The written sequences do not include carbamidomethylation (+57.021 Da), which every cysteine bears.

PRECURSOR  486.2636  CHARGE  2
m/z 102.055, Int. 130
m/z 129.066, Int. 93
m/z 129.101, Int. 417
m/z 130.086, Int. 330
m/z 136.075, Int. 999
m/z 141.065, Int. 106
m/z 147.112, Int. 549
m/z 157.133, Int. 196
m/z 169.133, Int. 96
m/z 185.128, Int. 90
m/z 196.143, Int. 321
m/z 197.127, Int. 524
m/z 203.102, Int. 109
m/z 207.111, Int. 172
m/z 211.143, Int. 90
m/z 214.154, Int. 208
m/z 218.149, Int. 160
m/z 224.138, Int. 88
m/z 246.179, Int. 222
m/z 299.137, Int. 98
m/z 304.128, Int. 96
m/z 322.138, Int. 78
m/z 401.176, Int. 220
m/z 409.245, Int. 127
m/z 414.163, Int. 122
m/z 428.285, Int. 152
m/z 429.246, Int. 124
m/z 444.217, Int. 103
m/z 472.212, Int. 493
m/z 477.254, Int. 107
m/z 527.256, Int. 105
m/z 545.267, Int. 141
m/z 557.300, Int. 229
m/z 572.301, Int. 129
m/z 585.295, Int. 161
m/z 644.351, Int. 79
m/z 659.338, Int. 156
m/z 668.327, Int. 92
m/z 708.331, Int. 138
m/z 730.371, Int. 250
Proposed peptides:
#1 QLASYYVK (confident)
Elemental formula: C46H70N10O13; Calculated monoisotopic mass: 970.5124 Da; Mass error: +0.3 ppm; Share of listed intensity explained: 55%; Cleavages seen: 6 of 7; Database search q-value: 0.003; Measured neutral mass: 970.513 Da; Residues whose order the peaks leave open: Q1-L2
Peak identities:
m/z 102.055, Int. 130 [unknown]
m/z 129.066, Int. 93 [unknown]
m/z 129.101, Int. 417 [y1-18]
m/z 130.086, Int. 330 [y1-17]
m/z 136.075, Int. 999 [imm Y]
m/z 141.065, Int. 106 [unknown]
m/z 147.112, Int. 549 [y1]
m/z 157.133, Int. 196 [int LA-28]
m/z 169.133, Int. 96 [unknown]
m/z 185.128, Int. 90 [int LA]
m/z 196.143, Int. 321 [unknown]
m/z 197.127, Int. 524 [unknown]
m/z 203.102, Int. 109 [unknown]
m/z 207.111, Int. 172 [unknown]
m/z 211.143, Int. 90 [unknown]
m/z 214.154, Int. 208 [a2]
m/z 218.149, Int. 160 [unknown]
m/z 224.138, Int. 88 [b2-18]
m/z 246.179, Int. 222 [y2]
m/z 299.137, Int. 98 [unknown]
m/z 304.128, Int. 96 [int ASY-18]
m/z 322.138, Int. 78 [int ASY]
m/z 401.176, Int. 220 [unknown]
m/z 409.245, Int. 127 [y3]
m/z 414.163, Int. 122 [int SYY]
m/z 428.285, Int. 152 [unknown]
m/z 429.246, Int. 124 [unknown]
m/z 444.217, Int. 103 [unknown]
m/z 472.212, Int. 493 [unknown]
m/z 477.254, Int. 107 [prec-18^2]
m/z 527.256, Int. 105 [unknown]
m/z 545.267, Int. 141 [b5-18]
m/z 557.300, Int. 229 [unknown]
m/z 572.301, Int. 129 [y4]
m/z 585.295, Int. 161 [unknown]
m/z 644.351, Int. 79 [unknown]
m/z 659.338, Int. 156 [y5]
m/z 668.327, Int. 92 [unknown]
m/z 708.331, Int. 138 [b6-18]
m/z 730.371, Int. 250 [y6]

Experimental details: Proteolysis was carried out with trypsin. Instrument: Q Exactive; fragmentation: HCD.